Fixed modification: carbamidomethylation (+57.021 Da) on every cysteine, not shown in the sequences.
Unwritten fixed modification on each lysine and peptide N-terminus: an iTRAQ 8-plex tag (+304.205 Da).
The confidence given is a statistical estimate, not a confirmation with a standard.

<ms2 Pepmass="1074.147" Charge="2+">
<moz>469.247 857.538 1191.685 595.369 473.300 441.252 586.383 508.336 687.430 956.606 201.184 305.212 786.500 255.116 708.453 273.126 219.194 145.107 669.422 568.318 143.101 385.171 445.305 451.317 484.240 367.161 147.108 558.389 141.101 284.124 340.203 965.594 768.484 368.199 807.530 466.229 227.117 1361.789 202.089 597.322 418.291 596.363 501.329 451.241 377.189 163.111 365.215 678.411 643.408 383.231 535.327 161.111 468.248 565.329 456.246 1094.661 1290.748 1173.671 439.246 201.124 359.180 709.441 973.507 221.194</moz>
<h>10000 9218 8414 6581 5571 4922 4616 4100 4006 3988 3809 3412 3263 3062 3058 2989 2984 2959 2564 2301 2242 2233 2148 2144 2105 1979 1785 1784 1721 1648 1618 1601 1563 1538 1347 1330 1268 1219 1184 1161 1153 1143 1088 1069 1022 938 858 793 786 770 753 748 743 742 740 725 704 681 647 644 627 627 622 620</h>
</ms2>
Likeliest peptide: PALTVAVPEGTVISGK [0.99]
Elemental formula: C83[13C]14H167N23[15N]2O28 | Theoretical neutral mass: 2146.2823 Da | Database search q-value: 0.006 | Organism: Phaeodactylum tricornutum | Measured neutral mass: 2146.279 Da | Peptide ends: one end was not made by the enzyme | Residues whose order the peaks leave open: P1-A2, P8-E9, G10-T11
Fragment ions: 857.538 b6, 1191.685 y9, 595.369 y3, 473.300 b2, 586.383 b3, 508.336 y2, 687.430 b4, 956.606 b7, 305.212 intact tag, 786.500 b5, 708.453 y4, 669.422 b4-H2O, 385.171 internal-PEGT, 445.305 a2, 451.317 y1, 484.240 internal-PEGTV, 558.389 a3, 284.124 internal-PEG, 965.594 y7, 768.484 b5-H2O, 807.530 y5, 1361.789 y11, 597.322 internal-PEGTVI, 1290.748 y10, 1173.671 y9-H2O, 201.124 internal-TV

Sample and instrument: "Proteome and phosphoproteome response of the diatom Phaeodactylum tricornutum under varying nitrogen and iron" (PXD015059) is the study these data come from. This one is from Phaeodactylum tricornutum. The sample: material: cells. For digestion, trypsin was used. The experiment used LTQ Orbitrap Velos as its mass spectrometer.